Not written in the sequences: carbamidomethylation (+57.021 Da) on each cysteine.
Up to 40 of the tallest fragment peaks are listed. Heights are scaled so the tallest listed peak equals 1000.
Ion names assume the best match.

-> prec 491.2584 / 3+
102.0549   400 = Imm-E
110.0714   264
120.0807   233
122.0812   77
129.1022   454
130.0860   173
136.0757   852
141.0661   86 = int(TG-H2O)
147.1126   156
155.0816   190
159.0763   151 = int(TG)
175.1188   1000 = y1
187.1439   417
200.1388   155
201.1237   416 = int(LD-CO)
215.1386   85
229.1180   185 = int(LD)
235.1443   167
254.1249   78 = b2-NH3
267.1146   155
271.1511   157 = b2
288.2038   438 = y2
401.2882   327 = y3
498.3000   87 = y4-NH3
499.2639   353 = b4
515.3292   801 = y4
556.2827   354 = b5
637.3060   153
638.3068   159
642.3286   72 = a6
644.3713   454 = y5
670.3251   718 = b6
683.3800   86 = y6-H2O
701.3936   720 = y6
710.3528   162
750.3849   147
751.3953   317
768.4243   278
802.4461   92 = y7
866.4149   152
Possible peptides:
#1 NRLDGNTGENLIR [99%]
Molecular formula: C59H102N22O22; Calculated monoisotopic mass: 1470.7539 Da; Mass error: -0.4 ppm; Bond coverage: 10 of 12; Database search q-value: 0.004; Protein: Small ribosomal subunit protein uS4 (rpsD, P56011); Position in protein: 82-94; Protein's organism: Helicobacter pylori; Termini: one end was not made by the enzyme; Order not fixed by the main ion series: N1-R2, L3-D4

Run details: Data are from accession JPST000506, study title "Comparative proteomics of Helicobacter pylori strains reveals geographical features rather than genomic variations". Proteolytic enzyme: trypsin.